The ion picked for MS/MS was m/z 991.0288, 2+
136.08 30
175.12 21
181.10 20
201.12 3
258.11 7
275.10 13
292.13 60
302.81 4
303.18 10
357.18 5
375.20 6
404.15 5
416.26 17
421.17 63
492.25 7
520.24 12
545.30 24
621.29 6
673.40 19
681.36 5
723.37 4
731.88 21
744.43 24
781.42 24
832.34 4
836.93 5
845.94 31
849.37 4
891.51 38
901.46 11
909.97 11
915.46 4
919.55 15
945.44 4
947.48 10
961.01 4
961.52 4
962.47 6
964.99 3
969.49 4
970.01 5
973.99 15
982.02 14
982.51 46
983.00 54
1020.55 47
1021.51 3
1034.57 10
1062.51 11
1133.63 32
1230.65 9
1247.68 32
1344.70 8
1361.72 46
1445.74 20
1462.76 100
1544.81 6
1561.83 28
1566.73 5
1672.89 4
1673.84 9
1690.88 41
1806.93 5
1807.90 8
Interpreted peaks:
175.12,y1
919.55,y7
1034.57,y8
375.20,b3
947.48,b8
1062.51,b9
1445.74,b12
723.37,b12++
1806.93,b15
982.02,p-H2O++
982.51,p-NH3++
136.08,imm Y
Call: LFNLSKEDDVRQYVVR (0.90)
Mods: none
Elemental formula: C88H141N25O27
Calculated monoisotopic mass: 1980.0429 Da
Error: +0.1 ppm
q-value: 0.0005
Protein's organism: Mus musculus
Probably co-isolated: YQEVTNNLEFAKELQR (2+, m/z 991.50): b2 292.13, y2 303.18, y3 416.26, b3 421.17, b4 520.24, y4 545.30, b5 621.29, y5 673.40, y6 744.43, b7 849.37, y7 891.51, y8 1020.55, y9 1133.63, y10 1247.68, y11 1361.72, y12 1462.76, y13 1561.83, b13 1566.73, y14 1690.88

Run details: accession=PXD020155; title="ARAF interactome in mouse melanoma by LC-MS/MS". The sample material stems from Mus musculus. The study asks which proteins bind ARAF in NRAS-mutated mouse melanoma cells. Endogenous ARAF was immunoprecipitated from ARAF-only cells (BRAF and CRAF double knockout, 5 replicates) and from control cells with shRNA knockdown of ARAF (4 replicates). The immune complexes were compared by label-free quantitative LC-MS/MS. Conditions of this sample: strain: NRAS-mutated mouse melanoma cells; material: cultured melanoma cells; medium: HAM F-12 with 10% fetal bovine serum; extract: anti-ARAF immunoprecipitation, on-bead tryptic digest. The proteins had been digested by trypsin. For these measurements the instrument was Q Exactive HF-X and fragmentation was done by HCD.